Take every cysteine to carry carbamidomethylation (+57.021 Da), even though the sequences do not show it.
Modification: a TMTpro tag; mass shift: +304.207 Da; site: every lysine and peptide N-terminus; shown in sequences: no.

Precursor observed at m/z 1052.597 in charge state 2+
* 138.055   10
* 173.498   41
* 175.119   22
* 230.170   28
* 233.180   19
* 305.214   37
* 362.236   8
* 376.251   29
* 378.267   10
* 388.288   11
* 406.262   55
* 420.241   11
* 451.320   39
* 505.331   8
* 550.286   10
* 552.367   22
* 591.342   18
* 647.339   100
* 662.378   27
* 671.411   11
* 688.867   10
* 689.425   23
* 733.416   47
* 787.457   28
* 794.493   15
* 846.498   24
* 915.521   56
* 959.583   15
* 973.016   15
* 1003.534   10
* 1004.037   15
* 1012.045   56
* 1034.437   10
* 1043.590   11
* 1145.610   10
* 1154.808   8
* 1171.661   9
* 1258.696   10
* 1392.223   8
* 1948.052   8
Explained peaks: y1 = 451.320, y2 = 552.367, y3 = 689.425, y5 = 915.521, y7 = 1145.610, y8 = 1258.696, b1 = 376.251, b4 = 591.342, b5 = 662.378, b6 = 733.416, b7 = 846.498, b8 = 959.583, y3-H2O = 671.411, b10-H2O = 1171.661, p-H2O^2+ = 1043.590, cleaved tag = 305.214
Leading candidate: ASGAAAIITEPEHTK (99%)
Molecular formula: C80[13C]14H156N20[15N]4O29
Calculated mass: 2103.1821 Da
Share of listed intensity explained: 43%
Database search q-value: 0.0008
Protein: Protein RCC2 (Rcc2, F1LVV4)
Taxon: Rattus norvegicus

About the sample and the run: The sample is from Rattus norvegicus. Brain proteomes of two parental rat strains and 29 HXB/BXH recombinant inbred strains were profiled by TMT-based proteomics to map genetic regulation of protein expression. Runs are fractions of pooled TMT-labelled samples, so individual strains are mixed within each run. Sample conditions: material: whole brain. Digestion was done with trypsin. The fragmentation method was HCD, and the measurements were made on Orbitrap Fusion.